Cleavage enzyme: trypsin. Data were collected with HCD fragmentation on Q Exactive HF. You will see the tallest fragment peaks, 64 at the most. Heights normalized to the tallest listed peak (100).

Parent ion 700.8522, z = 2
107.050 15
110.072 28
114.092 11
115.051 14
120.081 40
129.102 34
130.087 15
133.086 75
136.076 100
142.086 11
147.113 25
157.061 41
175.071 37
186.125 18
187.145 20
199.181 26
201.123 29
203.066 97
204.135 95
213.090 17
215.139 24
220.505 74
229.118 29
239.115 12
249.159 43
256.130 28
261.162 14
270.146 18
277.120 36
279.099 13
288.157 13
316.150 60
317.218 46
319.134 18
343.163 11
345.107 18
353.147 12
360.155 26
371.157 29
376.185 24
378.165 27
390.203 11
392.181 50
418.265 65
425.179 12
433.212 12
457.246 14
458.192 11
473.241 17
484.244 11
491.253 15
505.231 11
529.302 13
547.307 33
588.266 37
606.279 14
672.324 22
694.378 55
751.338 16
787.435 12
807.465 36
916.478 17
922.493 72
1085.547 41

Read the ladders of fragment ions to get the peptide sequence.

For the precursor at m/z 700.8522 in charge state 2+, the neutral mass is 1399.690 Da.

y series | from C-terminus | start H2O + H+ (19.018):
y1 147.113: +128.095 = K
y2 204.135: +57.022 = G
y3 317.218: +113.083 = L/I
y4 418.265: +101.047 = T
y5 547.307: +129.042 = E
y6 694.378: +147.071 = F
y7 807.465: +113.087 = L/I
y8 922.493: +115.028 = D
y9 1085.547: +163.054 = Y
Step from the last y ion to MH+: 315.15 = a gap that this step does not resolve

Beginning at a proton (1.007), read the b ions from the N-terminus:
b2 203.066: +202.059 = a gap (could be A + M, or D + S, in either order)
b3 316.150: +113.084 = L/I

Partial sequence: <202.059>LYDLFETLGK. Read L as L or I.

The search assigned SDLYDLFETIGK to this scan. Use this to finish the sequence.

202.059: SD, 202.059 by calculation
The whole peptide comes to 1399.687 Da, against 1399.690 measured.

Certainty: confident
Fragment annotation:
120.081,imm F
129.102,y1-H2O
130.087,y1-NH3
136.076,imm Y
147.113,y1
175.071,a2
186.125,y2-H2O
187.145,TI-CO internal
201.123,DL-CO internal
203.066,b2
204.135,y2
215.139,TI internal
229.118,DL internal
261.162,LF internal
277.120,FE internal
279.099,YD internal
288.157,a3
316.150,b3
317.218,y3
360.155,FET-H2O internal
376.185,DLF internal
378.165,FET internal
390.203,LFE internal
392.181,DLY internal
418.265,y4
491.253,LFET internal
505.231,DLFE internal
529.302,y5-H2O
547.307,y5
694.378,y6
807.465,y7
922.493,y8
1085.547,y9